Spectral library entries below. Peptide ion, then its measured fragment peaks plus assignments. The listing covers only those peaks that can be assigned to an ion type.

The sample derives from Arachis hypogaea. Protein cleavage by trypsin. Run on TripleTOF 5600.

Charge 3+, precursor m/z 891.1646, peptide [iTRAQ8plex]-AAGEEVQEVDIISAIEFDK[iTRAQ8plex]
1. 305.214,27 whole tag
2. 376.248,50 b1
3. 451.316,86 y1
4. 566.336,31 y2
5. 633.352,32 b4
6. 713.411,37 y3
7. 762.385,82 b5
8. 833.445,48 y12-NH3^2+
9. 861.467,100 b6
10. 989.510,46 b7
11. 1118.560,35 b8
12. 1332.644,37 b10
ID confidence: high, 99%

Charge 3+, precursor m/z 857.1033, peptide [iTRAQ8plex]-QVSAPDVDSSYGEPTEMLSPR
1. 136.077,48 imm(Y)
2. 175.120,13 y1
3. 213.087,38 internal PD
4. 255.144,13 y2-NH3
5. 272.172,28 y2
6. 310.137,15 internal EPT-H2O
7. 312.155,14 internal PDV
8. 328.150,16 internal EPT
9. 359.205,23 y3
10. 427.180,42 internal PDVD
11. 433.269,62 b1
12. 472.285,12 y4
13. 532.334,43 b2
14. 601.364,25 b3-H2O
15. 603.328,20 y5
16. 619.367,38 b3
17. 672.408,20 b4-H2O
18. 690.400,87 b4
19. 732.365,12 y6
20. 833.417,13 y7
21. 902.496,35 b6
22. 930.461,100 y8
23. 1116.540,67 y10
24. 1116.585,27 b8
25. 1279.609,12 y11
26. 1366.638,14 y12
ID confidence: high, 99%